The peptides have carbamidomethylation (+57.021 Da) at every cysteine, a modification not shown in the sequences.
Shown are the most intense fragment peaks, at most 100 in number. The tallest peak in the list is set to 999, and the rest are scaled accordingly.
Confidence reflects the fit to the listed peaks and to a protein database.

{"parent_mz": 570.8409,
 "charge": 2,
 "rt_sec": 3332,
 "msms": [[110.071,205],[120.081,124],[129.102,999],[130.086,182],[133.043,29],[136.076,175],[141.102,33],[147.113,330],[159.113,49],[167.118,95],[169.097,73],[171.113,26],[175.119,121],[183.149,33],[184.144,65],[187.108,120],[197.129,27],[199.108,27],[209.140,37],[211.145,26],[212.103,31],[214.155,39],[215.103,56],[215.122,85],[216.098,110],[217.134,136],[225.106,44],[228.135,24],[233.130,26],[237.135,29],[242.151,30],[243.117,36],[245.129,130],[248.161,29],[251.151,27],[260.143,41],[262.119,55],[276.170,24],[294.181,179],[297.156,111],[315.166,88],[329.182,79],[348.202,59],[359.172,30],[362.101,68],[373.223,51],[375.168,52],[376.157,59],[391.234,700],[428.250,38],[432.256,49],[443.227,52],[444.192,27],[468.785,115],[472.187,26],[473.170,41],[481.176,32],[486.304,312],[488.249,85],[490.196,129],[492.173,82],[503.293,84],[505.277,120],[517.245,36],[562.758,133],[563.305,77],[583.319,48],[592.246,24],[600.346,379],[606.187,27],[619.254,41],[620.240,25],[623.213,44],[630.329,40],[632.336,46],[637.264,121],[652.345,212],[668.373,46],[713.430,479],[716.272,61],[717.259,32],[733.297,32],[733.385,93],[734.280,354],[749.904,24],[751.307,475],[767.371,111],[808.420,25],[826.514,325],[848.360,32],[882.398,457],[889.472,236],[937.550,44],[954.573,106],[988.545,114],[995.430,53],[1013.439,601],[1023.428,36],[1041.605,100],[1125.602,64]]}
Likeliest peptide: VSQLLNPTLR - low / VSQILNPTLR - low
Neutral mass: 1139.667 Da
Peak identities (first sequence): 159.113 is a2 | 169.097 is b2-18 | 175.119 is y1 | 187.108 is b2 | 297.156 is b3-18 | 315.166 is b3 | 329.182 is internal SQL | 428.250 is b4 | 468.785 is y8-18^2 | 486.304 is y4 | 583.319 is y5-17 | 600.346 is y5 | 713.430 is y6 | 826.514 is y7 | 937.550 is y8-17 | 954.573 is y8 | 1041.605 is y9
Probable second peptide in the scan: VDYPLHVGVTEAGTVR, 3+, precursor 571.64. Ions: 215.103 is b2 | 432.256 is y4 | 503.293 is y5 | 632.336 is y6 | 733.385 is y7 | 889.472 is y9 | 988.545 is y10 | 1125.602 is y11

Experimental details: The sample comes from Dehalobacter restrictus. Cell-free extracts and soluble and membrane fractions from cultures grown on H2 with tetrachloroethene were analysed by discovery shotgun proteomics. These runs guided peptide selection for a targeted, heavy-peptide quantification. The digesting enzyme was trypsin. Instrument and fragmentation method: Orbitrap Exploris 480, HCD.